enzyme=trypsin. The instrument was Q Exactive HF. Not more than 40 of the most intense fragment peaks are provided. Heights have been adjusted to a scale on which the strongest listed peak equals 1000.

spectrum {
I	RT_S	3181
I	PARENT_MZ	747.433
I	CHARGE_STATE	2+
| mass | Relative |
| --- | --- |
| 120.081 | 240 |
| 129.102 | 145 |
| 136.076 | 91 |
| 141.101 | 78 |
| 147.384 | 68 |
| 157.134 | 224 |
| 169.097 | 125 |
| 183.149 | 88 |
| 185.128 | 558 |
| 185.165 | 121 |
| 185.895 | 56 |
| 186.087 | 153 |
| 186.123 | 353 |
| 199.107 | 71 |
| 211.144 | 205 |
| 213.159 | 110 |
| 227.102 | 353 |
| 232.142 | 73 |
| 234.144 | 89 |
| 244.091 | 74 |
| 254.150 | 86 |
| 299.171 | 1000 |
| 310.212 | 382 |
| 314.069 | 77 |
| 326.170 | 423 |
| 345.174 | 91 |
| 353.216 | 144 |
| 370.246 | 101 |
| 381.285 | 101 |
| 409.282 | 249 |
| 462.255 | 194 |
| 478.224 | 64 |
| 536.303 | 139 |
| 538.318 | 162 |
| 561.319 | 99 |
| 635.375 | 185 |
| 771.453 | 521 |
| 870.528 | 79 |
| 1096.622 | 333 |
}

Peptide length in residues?
14 residues long.

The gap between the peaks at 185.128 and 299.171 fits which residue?
The residue matching the gap of 114.043 is asparagine (N), residue mass 114.043.

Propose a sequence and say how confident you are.
IANVPEVPLVVESK
Estimated confidence: 0.99

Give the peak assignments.
234.144 (y2); 462.255 (y4); 561.319 (y5); 771.453 (y7); 870.528 (y8); 1096.622 (y10); 185.128 (b2); 299.171 (b3); 129.102 (y1-H2O); 345.174 (y3-H2O); 157.134 (a2); 183.149 (internal-PL-CO); 185.165 (internal-LV-CO); 186.087 (internal-AN); 199.107 (internal-PE-CO); 211.144 (internal-PL); 213.159 (internal-LV); 227.102 (internal-PE); 310.212 (internal-VPL); 326.170 (internal-VPE); 409.282 (internal-VPLV); 536.303 (internal-PEVPL); 538.318 (internal-PLVVE); 635.375 (internal-PEVPLV)

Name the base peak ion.
It is b3 at m/z 299.171: the first 3 residues (IAN), charge 1+.

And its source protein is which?
60S ribosomal protein L4-B (Aud_006510, A0A8H3PB56, Aspergillus udagawae), residues 143 to 156 (other genes whose proteins hold it: 3).